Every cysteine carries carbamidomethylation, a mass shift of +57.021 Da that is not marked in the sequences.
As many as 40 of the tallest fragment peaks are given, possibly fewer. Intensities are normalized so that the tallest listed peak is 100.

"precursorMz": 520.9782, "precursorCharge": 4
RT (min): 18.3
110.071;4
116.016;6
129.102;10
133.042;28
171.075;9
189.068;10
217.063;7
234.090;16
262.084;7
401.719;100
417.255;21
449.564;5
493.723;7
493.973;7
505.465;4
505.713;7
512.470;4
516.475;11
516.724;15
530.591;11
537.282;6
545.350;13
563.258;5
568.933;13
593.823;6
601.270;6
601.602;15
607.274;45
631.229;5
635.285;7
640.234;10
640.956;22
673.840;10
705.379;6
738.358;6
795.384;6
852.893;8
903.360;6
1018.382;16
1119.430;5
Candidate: CTDDNECLRDPCKGKGR
How sure: confident
Mods: only the fixed ones
Chemical formula: C79H133N29O31S3
Intensity explained: 73%
Source protein: Latent-transforming growth factor beta-binding protein 2 (LTBP2, Q14767)
Location: 885-901
Observed mass: 2079.884 Da
Interpreted peaks:
110.071;4 unassigned
116.016;6 unassigned
129.102;10 unassigned
133.042;28 a1
171.075;9 unassigned
189.068;10 unassigned
217.063;7 unassigned
234.090;16 a2
262.084;7 b2
401.719;100 y7(2+)
417.255;21 y4
449.564;5 y11(3+)
493.723;7 unassigned
493.973;7 unassigned
505.465;4 unassigned
505.713;7 unassigned
512.470;4 unassigned
516.475;11 prec-H2O(4+)
516.724;15 prec-NH3(4+)
530.591;11 y13(3+)
537.282;6 y9(2+)
545.350;13 y5
563.258;5 unassigned
568.933;13 y14(3+)
593.823;6 y10(2+)
601.270;6 unassigned
601.602;15 unassigned
607.274;45 y15(3+)
631.229;5 b10-H2O(2+)
635.285;7 unassigned
640.234;10 b10(2+)
640.956;22 y16(3+)
673.840;10 y11(2+)
705.379;6 y6
738.358;6 y12(2+)
795.384;6 y13(2+)
852.893;8 y14(2+)
903.360;6 unassigned
1018.382;16 unassigned
1119.430;5 unassigned

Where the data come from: The biological material was derived from Homo sapiens. Peptide fragmentation: HCD.